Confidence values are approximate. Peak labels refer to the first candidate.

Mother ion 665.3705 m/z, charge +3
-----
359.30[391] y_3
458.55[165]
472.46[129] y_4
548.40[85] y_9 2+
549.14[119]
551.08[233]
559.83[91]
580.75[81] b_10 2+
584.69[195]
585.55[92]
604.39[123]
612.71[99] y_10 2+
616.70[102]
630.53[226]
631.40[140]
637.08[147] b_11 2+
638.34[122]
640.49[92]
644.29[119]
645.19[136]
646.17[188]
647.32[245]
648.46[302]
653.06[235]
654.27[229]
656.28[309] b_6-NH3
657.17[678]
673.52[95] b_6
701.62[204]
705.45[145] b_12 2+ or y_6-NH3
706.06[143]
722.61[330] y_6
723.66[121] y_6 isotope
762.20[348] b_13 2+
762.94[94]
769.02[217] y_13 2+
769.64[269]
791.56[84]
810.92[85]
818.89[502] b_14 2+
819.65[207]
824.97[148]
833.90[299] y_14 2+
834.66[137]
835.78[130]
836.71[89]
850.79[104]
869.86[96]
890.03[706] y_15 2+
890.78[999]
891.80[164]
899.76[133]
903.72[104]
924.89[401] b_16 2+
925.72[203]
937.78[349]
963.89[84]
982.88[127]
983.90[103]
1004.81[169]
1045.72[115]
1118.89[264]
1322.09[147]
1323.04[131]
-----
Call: SKLESQPELFIHIIPDK (0.99)
Mods: none | Elemental formula: C92H148N22O27 | Mass error: +0.6 ppm | Matched intensity: 34% | Bond coverage: 11 of 16 | Precursor neutral mass: 1993.090 Da | Order not shown by the fragments: S1-K2, S5-Q6, L9-F10, H12-I13, P15-D16

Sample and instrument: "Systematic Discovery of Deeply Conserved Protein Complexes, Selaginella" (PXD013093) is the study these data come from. Sample species: Selaginella moellendorffii. Sample details: run type: fraction series; material: green tissue; extract: native protein extract, size exclusion chromatography; fraction: SEC fraction 03. The digesting enzyme was trypsin. Data acquired on Orbitrap Fusion Lumos. Fragment tolerance: 0.5 m/z.